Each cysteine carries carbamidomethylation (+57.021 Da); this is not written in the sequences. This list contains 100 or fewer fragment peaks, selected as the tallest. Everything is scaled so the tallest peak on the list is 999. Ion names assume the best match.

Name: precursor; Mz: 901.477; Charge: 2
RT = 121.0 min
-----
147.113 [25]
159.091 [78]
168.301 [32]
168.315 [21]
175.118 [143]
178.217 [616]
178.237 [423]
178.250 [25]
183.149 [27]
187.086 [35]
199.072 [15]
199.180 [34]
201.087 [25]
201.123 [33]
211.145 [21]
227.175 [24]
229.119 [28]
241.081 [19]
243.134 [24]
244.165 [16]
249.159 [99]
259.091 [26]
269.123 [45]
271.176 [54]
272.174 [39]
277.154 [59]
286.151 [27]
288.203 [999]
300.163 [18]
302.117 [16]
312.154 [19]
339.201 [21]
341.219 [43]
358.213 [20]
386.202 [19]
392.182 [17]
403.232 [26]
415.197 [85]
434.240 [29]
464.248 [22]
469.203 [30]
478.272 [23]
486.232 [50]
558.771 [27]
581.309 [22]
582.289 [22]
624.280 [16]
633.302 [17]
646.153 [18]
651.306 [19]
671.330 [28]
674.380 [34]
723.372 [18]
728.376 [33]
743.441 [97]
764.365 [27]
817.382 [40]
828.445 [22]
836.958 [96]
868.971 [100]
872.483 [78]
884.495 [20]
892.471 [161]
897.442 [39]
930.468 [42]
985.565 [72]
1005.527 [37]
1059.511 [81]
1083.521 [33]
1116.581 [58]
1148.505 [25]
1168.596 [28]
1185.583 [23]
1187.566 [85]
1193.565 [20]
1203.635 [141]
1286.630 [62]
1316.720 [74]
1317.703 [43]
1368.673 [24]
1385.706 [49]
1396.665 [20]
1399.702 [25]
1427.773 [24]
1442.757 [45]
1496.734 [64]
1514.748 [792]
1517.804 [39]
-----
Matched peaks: 175.12: y1, 288.20: y2, 403.23: y3, 743.44: y7, 872.48: y8, 985.57: y9, 1203.64: y11, 1316.72: y12, 836.96: y15²⁺, 286.15: b2, 486.23: b4, 817.38: b7, 930.47: b8, 1059.51: b9, 558.77: b10²⁺, 1187.57: b11, 1286.63: b12, 1399.70: b13, 1514.75: b14, 271.18: y2-NH3, 386.20: y3-NH3, 1427.77: y13-H2O, 828.45: y15-NH3²⁺, 269.12: b2-NH3, 469.20: b4-NH3, 581.31: b5-H2O, 582.29: b5-NH3, 1496.73: b14-H2O, 892.47: prec-H2O²⁺, 201.09: internal AE, 201.12: internal IS, 229.12: internal LD, 243.13: internal EI, 341.22: internal GAVL
Best candidate: ERAEISMLEGAVLDIR [0.99]
PTMs: none | Elemental formula: C76H132N22O26S | Monoisotopic mass: 1800.9404 Da | Cleavages seen: 13 of 15 | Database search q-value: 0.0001 | Protein: Glutathione S-transferase class-mu 26 kDa isozyme (P08515) | Protein's organism: Schistosoma japonicum | Residues the ladder does not order: A3-E4, S6-M7

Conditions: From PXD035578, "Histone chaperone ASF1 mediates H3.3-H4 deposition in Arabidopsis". Species sampled: Arabidopsis thaliana. Experimental condition: strain: Col-0; method: IP-MS, 140 min gradient, Orbitrap. The proteins underwent trypsin digestion. Ions fragmented via HCD.